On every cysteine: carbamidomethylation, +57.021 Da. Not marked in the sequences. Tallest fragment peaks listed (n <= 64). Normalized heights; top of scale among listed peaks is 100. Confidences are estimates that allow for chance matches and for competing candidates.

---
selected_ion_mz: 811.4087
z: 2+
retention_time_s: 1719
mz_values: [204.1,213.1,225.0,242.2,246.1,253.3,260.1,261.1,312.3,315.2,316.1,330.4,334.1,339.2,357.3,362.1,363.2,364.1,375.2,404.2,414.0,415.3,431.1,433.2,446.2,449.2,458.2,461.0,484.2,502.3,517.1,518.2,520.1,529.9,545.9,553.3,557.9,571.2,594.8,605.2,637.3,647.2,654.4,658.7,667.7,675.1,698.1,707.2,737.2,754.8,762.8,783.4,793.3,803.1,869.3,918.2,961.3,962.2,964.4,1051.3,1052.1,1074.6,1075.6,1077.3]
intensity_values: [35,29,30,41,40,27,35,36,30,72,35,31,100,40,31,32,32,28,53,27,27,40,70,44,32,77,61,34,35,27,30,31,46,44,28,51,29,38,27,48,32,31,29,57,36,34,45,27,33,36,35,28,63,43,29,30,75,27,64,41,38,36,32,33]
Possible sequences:
- LKDTLSEQMDNTVK, probability 0.99
Molecular formula: C67H116N18O26S | Error: -0.0 ppm | Cleavages seen: 8 of 13 | Taxon: Bacillus subtilis | Neutral mass: 1620.803 Da
Peak assignments:
b2+	242.2
y2+	246.1
b3-H2O+	339.2
b3+	357.3
b4+	458.2
b5-H2O+	553.3
b5+	571.2
y6+	707.2
y13++	754.8
y8+	964.4
y9+	1051.3

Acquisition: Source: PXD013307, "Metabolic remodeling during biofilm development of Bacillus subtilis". The biological material was derived from Bacillus subtilis subsp. subtilis NCIB 3610 = ATCC 6051 = DSM 10. Sample details: strain: NCIB 3610; material: pellicle biofilm cells; time: 32 h. The digestion used trypsin. These are HCD spectra. Fragment m/z values are accurate only to about 0.5.